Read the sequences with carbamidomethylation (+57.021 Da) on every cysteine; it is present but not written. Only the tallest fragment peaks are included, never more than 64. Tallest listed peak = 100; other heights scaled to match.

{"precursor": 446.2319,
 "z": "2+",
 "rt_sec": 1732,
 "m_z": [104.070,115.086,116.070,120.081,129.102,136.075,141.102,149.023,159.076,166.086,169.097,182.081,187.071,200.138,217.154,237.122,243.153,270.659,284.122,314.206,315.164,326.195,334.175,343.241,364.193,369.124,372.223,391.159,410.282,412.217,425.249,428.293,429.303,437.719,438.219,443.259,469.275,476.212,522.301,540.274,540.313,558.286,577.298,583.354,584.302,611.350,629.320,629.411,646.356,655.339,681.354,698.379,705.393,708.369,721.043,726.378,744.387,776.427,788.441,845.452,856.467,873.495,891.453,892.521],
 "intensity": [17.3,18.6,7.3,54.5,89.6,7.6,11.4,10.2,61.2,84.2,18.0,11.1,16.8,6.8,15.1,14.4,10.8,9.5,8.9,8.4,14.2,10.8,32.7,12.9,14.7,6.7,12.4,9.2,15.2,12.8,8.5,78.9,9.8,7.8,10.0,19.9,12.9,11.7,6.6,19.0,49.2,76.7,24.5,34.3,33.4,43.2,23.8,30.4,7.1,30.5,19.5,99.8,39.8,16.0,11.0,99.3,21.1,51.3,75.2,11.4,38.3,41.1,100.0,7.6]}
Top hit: DAKKDPAF (confidence 99%)
Modified residues: none | Molecular formula: C40H62N10O13 | Mass error: -0.6 ppm | From protein: Nuclear receptor corepressor 1 (NCOR1, O75376) | Neutral mass: 890.449 Da | Residues the ladder does not order: none
Assignments:
| m/z | ion |
|---|---|
| 166.086 | y1+ |
| 237.122 | y2+ |
| 334.175 | y3+ |
| 577.298 | y5+ |
| 705.393 | y6+ |
| 776.427 | y7+ |
| 187.071 | b2+ |
| 315.164 | b3+ |
| 443.259 | b4+ |
| 558.286 | b5+ |
| 655.339 | b6+ |
| 726.378 | b7+ |
| 425.249 | b4-H2O+ |
| 540.274 | b5-H2O+ |
| 708.369 | b7-H2O+ |
| 159.076 | a2+ |
| 698.379 | a7+ |
| 437.719 | prec-NH3++ |
| 891.453 | prec+ |
| 284.122 | internal DPA |
| 372.223 | internal KKD |
| 412.217 | internal KDPA |
| 469.275 | internal KKDP |
| 120.081 | immonium F |

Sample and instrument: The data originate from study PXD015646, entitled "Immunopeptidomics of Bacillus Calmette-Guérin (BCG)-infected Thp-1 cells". The sample: organism: Homo sapiens infected with Mycobacterium bovis BCG; strain: THP-1; material: macrophage-like cells (PMA-differentiated); treatment: infection with BCG-GFP; extract: HLA class I-bound peptides (W6/32 immunoprecipitation); fraction: pooled odd HPLC fractions. The peptides were not produced by a protease digestion step. The instrument was Orbitrap Fusion Lumos.